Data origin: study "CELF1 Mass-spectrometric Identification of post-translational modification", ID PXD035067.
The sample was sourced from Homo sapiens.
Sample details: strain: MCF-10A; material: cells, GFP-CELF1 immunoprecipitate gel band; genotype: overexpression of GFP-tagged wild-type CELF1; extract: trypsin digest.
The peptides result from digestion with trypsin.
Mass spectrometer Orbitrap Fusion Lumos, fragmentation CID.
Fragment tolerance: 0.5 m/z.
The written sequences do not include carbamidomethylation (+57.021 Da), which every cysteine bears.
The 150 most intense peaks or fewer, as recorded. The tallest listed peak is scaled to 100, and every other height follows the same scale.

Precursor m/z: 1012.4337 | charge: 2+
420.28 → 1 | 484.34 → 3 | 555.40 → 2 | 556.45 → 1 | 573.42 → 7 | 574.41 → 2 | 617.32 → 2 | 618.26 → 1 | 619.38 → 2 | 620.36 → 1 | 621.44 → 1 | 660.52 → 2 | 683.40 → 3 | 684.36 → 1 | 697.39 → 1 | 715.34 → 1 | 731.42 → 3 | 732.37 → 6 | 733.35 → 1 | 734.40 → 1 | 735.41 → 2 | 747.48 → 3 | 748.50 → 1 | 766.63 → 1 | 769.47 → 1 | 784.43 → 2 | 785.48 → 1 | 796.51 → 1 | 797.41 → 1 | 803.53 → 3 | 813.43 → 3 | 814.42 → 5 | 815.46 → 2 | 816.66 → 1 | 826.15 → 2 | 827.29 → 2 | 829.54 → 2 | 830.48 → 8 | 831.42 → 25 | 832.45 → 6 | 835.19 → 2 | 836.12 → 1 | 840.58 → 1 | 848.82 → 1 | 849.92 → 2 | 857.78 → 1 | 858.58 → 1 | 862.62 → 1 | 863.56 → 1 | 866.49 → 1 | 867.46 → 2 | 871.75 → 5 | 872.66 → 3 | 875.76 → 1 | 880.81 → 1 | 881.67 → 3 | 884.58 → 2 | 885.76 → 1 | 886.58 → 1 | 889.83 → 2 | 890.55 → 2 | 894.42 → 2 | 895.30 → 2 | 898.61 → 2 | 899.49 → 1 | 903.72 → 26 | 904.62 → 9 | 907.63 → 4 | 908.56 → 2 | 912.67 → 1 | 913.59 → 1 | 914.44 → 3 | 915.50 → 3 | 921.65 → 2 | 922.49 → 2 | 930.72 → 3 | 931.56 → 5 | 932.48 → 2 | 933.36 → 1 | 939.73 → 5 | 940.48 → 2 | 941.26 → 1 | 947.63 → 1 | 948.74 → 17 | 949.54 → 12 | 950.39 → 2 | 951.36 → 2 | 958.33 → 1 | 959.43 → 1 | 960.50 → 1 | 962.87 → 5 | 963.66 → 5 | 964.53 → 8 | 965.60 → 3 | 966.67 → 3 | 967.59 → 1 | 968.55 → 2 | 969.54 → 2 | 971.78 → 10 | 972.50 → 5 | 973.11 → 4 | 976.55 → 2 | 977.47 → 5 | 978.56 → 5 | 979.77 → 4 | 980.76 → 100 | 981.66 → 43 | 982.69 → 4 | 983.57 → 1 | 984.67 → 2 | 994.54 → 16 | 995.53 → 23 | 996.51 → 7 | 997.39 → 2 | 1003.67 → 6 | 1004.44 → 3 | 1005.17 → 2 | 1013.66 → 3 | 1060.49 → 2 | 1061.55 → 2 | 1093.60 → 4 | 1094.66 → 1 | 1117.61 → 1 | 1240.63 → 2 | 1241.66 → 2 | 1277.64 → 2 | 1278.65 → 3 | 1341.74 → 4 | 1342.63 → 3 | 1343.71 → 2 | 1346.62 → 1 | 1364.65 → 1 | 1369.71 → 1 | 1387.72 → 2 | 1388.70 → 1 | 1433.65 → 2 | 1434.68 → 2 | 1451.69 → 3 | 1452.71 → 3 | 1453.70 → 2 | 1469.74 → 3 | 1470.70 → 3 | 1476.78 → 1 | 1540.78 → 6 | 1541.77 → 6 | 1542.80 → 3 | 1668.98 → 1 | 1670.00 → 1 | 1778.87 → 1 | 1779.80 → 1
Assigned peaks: y16 2+ (903.72), b15-H2O 2+ (831.42), y9 (964.53), y5 (573.42), y14 iso1 (1541.77), y14 (1540.78), b8 (931.56), y12 (1341.74), y8 (907.63), y10 (1093.60), b6 (683.40), y12 iso1 (1342.63), y13-NH3 (1452.71), y9 iso1 (965.60), b8-NH3 (914.44), b4 (484.34), y7 (747.48), y13 (1469.74), y11 (1240.63), b13-H2O (1433.65), b9 (1060.49), b11 (1277.64), y5 iso1 (574.41), y6 (660.52), y8-NH3 (890.55), y8 iso1 (908.56), y13-NH3 iso1 (1453.70), y11 iso1 (1241.66), b9 iso1 (1061.55), b8 iso1 (932.48), b6 iso1 (684.36), y7 iso1 (748.50), y10 iso1 (1094.66)
Candidate: AM(+15.99)HQAQTM(+15.99)EGCSSPMVVK, probability 99%
Modifications: oxidation on M2 and oxidation on M8 | Elemental formula: C80H134N24O29S4 | Monoisotopic mass: 2022.8631 Da | Error: -5.1 ppm | Intensity explained: 24% | Protein: CUGBP Elav-like family member 1 (CELF1, Q92879) | Order not fixed by the main ion series: A1-M2, H3-Q4, P14-K18